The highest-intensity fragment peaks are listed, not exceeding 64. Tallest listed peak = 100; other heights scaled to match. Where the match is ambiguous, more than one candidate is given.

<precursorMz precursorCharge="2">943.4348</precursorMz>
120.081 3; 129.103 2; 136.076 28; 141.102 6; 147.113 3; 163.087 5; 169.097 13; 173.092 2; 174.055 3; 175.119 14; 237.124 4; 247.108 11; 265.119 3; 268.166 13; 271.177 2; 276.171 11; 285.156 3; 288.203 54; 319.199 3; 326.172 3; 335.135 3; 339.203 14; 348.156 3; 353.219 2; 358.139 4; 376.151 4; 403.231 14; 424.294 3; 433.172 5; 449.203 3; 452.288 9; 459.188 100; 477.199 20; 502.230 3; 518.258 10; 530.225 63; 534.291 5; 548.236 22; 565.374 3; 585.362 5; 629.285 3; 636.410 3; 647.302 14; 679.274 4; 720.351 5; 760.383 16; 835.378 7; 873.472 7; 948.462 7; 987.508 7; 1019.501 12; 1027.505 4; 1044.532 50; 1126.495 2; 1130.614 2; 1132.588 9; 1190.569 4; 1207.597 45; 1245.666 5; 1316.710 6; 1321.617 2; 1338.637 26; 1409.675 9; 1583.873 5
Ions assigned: y1 +R (175.119) | y2 +L (288.203) | y3 +D (403.231) | y4 +D (518.258) | y5 +E (647.302) | y6 +L (760.383) | y7 +L (873.472) | y8 +N (987.508) | y9 +G (1044.532) | y10 +Y (1207.597) | y11 +M (1338.637) | y12 +A (1409.675) | b3 +[-17.0265]-QTY (376.151) | b4 +T (477.199) | b5 +A (548.236) | b6 +M (679.274) | b10 (1126.495) | y2-NH3 (271.177) | y5-H2O (629.285) | y9-NH3 (1027.505) | y10-NH3 (1190.569) | y11-NH3 (1321.617) | b3-H2O (358.139) | b4-H2O (459.188) | b5-H2O (530.225) | a3 (348.156) | a4 (449.203) | internal TA (173.092) | internal TY-CO (237.124) | internal TY-H2O (247.108) | internal TY (265.119) | internal GNL (285.156) | internal YGN (335.135) | imm Y (136.076)
Assignment: [-17.0265]-QTYTAMYGNLLEDDLR
Est. probability: 99%
Molecular formula: C82H124N20O29S
Precursor error: -0.7 ppm
Explained intensity: 76%
Backbone bonds with an ion: 13 of 15

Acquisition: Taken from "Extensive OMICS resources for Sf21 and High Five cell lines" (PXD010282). Species listed for the study: Spodoptera frugiperda and Trichoplusia ni. Conditions of this sample: strain: Sf21; material: cells; extract: tryptic peptides, high pH reversed-phase prefractionated; method: MaxQuant Andromeda peak list, HCD FTMS. enzyme=trypsin. The software merged each recognised isotope cluster into one peak at charge 1.